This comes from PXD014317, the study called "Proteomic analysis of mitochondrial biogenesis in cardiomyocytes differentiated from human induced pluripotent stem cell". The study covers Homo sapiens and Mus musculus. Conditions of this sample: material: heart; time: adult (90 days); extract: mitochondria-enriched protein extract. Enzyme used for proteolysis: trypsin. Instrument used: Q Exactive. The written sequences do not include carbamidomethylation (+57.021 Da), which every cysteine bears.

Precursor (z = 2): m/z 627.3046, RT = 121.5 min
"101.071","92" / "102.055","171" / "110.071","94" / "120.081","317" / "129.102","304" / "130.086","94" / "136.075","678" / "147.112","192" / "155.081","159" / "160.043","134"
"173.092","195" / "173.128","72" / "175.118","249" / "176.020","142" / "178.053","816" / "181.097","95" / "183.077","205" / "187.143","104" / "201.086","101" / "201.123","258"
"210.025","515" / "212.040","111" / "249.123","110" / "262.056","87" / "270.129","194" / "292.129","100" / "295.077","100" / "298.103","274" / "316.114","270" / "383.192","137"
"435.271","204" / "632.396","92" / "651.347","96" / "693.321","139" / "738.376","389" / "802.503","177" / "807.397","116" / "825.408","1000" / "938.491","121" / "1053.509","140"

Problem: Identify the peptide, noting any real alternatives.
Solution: EADISSTDFIR (secure)

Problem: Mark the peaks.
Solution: 825.41 [y7]; 738.38 [y6]; 120.08 [imm. F]; 298.10 [b3-H2O]; 316.11 [b3]; 201.12 [int(IS)]; 175.12 [y1]; 183.08 [b2-H2O]; 435.27 [y3]; 173.09 [a2]; 102.06 [a1]; 1053.51 [y9]; 938.49 [y8]; 807.40 [y7-H2O]; 201.09 [b2]; 651.35 [y5]; 173.13 [int(IS-CO)]

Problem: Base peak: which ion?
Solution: m/z 825.408 is identified as y7, representing the last 7 residues (SSTDFIR), charge 1+.

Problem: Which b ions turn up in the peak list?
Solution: b2 and b3.

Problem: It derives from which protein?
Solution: Methionine--tRNA ligase, mitochondrial (Mars2, Q499X9, Mus musculus), residues 120 to 130.